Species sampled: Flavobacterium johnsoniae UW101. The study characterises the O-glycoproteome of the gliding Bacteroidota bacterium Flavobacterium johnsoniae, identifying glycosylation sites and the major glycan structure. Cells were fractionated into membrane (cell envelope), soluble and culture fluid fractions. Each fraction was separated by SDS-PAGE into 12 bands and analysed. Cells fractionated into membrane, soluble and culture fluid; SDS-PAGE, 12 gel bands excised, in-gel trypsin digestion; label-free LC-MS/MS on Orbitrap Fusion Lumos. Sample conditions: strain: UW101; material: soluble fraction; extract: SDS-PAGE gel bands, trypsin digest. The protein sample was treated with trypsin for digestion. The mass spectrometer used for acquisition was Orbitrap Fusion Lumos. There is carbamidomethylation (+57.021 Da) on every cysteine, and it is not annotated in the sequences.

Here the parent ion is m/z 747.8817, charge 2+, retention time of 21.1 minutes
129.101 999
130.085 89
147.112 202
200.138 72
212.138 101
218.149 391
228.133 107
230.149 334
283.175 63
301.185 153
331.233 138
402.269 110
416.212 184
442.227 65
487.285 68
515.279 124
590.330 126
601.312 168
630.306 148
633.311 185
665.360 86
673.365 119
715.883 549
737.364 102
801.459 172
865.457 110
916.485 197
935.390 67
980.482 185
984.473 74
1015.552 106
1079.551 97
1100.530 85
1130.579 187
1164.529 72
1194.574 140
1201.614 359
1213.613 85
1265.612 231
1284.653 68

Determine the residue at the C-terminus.
K = lysine.

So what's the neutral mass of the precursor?
Mass (neutral) 1493.749 Da, computed as (m/z − 1.00728) × 2.

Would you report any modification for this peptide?
Yes. Mods: oxidation on M8.

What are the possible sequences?
TKADVDKM(+15.99)GMALAK
Confidence in the match: high, 98%

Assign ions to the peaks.
129.101 = y1-H2O, 715.883 = parent-CH4SO++, 218.149 = y2, 1201.614 = y12-CH4SO, 230.149 = b2, 1265.612 = y12, 147.112 = y1, 916.485 = y9-CH4SO, 1130.579 = y11-CH4SO, 633.311 = y12++, 980.482 = y9, 416.212 = b4, 801.459 = y8-CH4SO, 601.312 = y12-CH4SO++, 301.185 = b3, 630.306 = b6, 1194.574 = y11, 331.233 = y3, 590.330 = y6, 515.279 = b5, 673.365 = y7-CH4SO, 865.457 = y8, 402.269 = y4, 1015.552 = y10-CH4SO, 737.364 = y7, 212.138 = b2-H2O, 1079.551 = y10, 130.085 = y1-NH3, 1213.613 = b12-CH4SO, 1100.530 = b11-CH4SO, 200.138 = y2-H2O, 1164.529 = b11, 1284.653 = b13-CH4SO, 487.285 = a5, 283.175 = b3-H2O